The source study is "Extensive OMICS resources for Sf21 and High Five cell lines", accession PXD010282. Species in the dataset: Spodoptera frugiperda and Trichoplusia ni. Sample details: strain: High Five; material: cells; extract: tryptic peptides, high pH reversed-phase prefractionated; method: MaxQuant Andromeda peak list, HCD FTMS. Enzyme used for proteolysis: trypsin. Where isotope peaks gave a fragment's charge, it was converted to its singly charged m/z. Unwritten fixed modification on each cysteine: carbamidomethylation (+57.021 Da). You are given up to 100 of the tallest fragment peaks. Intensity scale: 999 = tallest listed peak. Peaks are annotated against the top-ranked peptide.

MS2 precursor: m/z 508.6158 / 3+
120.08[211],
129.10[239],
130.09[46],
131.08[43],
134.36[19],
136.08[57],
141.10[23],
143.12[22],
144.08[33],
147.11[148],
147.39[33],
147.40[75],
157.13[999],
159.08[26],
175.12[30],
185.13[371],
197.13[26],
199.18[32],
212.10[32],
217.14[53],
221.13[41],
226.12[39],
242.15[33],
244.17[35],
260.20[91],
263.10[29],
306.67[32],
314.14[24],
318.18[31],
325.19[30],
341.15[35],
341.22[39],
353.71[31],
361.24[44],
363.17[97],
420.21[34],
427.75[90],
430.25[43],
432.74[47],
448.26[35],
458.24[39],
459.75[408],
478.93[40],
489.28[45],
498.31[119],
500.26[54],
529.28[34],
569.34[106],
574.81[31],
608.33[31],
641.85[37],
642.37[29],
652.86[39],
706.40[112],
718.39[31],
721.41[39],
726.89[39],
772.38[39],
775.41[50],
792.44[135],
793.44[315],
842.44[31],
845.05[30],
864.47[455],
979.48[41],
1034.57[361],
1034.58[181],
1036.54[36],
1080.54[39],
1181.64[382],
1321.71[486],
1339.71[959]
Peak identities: 157.13 is a2, 1339.71 is y13, 1321.71 is y13-H2O, 864.47 is y8, 1181.64 is y11, 185.13 is b2, 1034.57 is y10, 793.44 is y7, 129.10 is y1-H2O, 120.08 is immonium F, 147.11 is y1, 498.31 is y4, 706.40 is y6, 569.34 is y5, 363.17 is internal GTFG, 260.20 is y2, 775.41 is y7-H2O, 432.74 is y8^2, 130.09 is y1-NH3, 489.28 is y9^2, 361.24 is y3, 131.08 is internal GT-CO, 726.89 is y14^2, 641.85 is y12^2, 529.28 is b6-H2O, 242.15 is b3, 718.39 is y14-NH3^2, 318.18 is internal FGL, 353.71 is y6^2, 325.19 is b4-H2O, 642.37 is b7-H2O, 159.08 is internal GT
ID: ALGTFGLASHAHTIK
How sure: 99%
PTMs: none | Bonds covered: 14 of 14 | Measured neutral mass: 1522.826 Da | Residues whose order the peaks leave open: none